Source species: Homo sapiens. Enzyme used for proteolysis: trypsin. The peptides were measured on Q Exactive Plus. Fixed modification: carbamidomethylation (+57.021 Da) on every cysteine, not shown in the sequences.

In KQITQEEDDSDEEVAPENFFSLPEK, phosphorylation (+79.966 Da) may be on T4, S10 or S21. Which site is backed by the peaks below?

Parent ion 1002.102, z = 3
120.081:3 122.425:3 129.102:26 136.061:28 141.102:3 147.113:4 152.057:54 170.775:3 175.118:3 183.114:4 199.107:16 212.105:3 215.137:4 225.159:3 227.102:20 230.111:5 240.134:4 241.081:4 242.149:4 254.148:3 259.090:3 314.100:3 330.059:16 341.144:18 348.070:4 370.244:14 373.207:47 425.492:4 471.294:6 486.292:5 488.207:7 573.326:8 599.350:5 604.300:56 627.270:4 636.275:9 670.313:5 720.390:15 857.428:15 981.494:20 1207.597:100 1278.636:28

The site is S10: KQITQEEDDS(ph)DEEVAPENFFSLPEK. Compatible with b4 at 471.294, b5 at 599.350 and b7 at 857.428: S10. Not compatible: T4. The evidence from y10²⁺ at 604.300, y10 at 1207.597 and y11 at 1278.636 fits S10 and not S21.

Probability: 99%
Assignments:
147.11: y1
373.21: y3
486.29: y4
573.33: y5
720.39: y6
981.49: y8
1207.60: y10
604.30: y10²⁺
1278.64: y11
370.24: b3
471.29: b4
599.35: b5
857.43: b7
129.10: y1-H2O
240.13: b2-NH3
120.08: b2-H2O²⁺
636.28: b11-H3PO4²⁺
199.11: int(PE-CO)
212.11: int(TQ-H2O)
215.14: int(IT)
227.10: int(PE)
230.11: int(TQ)
241.08: int(EE-H2O)
242.15: int(QI)
259.09: int(EE)
341.14: int(PEN)